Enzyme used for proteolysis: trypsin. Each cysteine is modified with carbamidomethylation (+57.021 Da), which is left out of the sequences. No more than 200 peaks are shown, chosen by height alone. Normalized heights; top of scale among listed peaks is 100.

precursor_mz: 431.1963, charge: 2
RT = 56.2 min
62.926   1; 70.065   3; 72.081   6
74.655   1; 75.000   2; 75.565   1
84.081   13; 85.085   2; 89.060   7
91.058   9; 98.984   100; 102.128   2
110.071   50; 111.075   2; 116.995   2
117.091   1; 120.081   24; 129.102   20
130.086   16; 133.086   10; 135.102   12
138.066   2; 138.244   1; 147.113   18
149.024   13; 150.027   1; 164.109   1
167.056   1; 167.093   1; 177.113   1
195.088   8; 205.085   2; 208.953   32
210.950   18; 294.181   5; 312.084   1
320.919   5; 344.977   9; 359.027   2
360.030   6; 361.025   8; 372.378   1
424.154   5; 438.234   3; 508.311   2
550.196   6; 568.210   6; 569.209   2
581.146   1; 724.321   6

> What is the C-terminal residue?
K, lysine.

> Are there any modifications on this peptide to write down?
Nope.

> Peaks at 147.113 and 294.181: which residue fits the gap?
Peak-to-peak difference 147.068; matches phenylalanine (F), residue mass 147.068.

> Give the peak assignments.
| m/z | ion |
|---|---|
| 147.113 | y1 +K |
| 294.181 | y2 +F |
| 438.234 | y4 +GS |
| 724.321 | y7 +GND |
| 195.088 | b2 +HG |
| 424.154 | b4 +ND |
| 568.210 | b6 +GS |
| 129.102 | y1-H2O |
| 130.086 | y1-NH3 |
| 550.196 | b6-H2O |
| 167.093 | a2 |
| 84.081 | imm K-NH3 |
| 110.071 | imm H |
| 120.081 | imm F |
| 85.085 | imm K-NH3 13C |
| 111.075 | imm H 13C |
| 569.209 | b6 13C |

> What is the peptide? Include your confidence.
HGNDGSFK
Conf.: 98%

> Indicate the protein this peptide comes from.
Homoserine kinase (thrB, O25690, Helicobacter pylori), residues 68 to 75.

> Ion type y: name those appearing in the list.
y1, y2, y4 and y7.

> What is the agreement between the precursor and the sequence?
Error +0.4 ppm vs. calculated m/z 431.1961.